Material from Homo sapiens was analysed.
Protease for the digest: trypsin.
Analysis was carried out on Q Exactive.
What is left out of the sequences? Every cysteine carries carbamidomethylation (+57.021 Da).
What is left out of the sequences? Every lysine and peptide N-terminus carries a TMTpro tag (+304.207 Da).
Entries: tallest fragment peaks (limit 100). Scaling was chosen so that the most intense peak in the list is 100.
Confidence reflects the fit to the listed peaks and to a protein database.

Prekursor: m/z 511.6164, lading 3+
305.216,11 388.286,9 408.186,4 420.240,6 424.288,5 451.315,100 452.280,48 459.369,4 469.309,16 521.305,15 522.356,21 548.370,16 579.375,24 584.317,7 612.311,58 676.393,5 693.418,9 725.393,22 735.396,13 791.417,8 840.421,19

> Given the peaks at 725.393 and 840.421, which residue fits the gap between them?
The interval measures 115.028 and matches aspartate (D), residue mass 115.027.

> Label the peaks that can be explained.
424.288 -> a1, 451.315 -> y1, 452.280 -> b1, 522.356 -> y2, 579.375 -> y3, 584.317 -> a2, 612.311 -> b2, 676.393 -> y4-17, 693.418 -> y4, 725.393 -> b3, 791.417 -> y5-17, 840.421 -> b4

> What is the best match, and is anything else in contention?
1. FCLDNGAK 99%

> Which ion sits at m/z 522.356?
mz=522.356; ion=y2; description=the last 2 residues (AK), charge 1+